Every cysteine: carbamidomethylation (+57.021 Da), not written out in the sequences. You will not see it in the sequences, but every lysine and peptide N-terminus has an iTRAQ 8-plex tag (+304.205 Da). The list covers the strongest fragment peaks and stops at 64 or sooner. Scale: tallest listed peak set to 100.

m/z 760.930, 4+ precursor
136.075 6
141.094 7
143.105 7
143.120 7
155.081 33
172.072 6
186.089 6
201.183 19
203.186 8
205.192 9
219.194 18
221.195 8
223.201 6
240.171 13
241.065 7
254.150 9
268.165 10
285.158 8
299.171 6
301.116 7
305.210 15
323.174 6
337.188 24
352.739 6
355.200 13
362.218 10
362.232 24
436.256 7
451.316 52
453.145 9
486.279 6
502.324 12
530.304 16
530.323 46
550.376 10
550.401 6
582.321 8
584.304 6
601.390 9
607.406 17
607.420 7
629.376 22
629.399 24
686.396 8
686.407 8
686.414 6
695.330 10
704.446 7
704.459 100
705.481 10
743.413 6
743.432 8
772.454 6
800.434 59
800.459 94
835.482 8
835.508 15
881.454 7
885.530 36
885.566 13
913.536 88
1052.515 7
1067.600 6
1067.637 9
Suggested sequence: GPAVGGGLPGISVQGLEGNLQMPGVK
Reliability: 0.99
Share of listed intensity explained: 58%
Bonds covered: 13 of 25
Protein match: AHNAK nucleoprotein (AHNAK, A0ABI8ARF9)
Protein's organism: Felis catus
Precursor neutral mass: 3039.691 Da
Annotation:
155.08,internal PG
172.07,internal GN
186.09,internal QG
254.15,internal PGV
268.17,internal PAV
299.17,internal QGL
301.12,internal EGN
305.21,tag ion
352.74,y4^2
362.23,b1
451.32,y1
502.32,a3
530.30,y7-17^2
530.32,b3
550.38,y2
582.32,internal PGISVQ
607.41,y3
629.40,b4
686.41,b5
704.46,y4
743.43,b6
800.46,b7
835.51,y5
913.54,b8
1067.60,b10

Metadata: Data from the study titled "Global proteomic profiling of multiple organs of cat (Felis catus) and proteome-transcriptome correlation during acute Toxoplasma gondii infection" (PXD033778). The sample was prepared from Felis catus. Conditions of this sample: time: 7 days post-infection. The protein sample was treated with trypsin for digestion. Tandem mass spectra were obtained on TripleTOF 5600.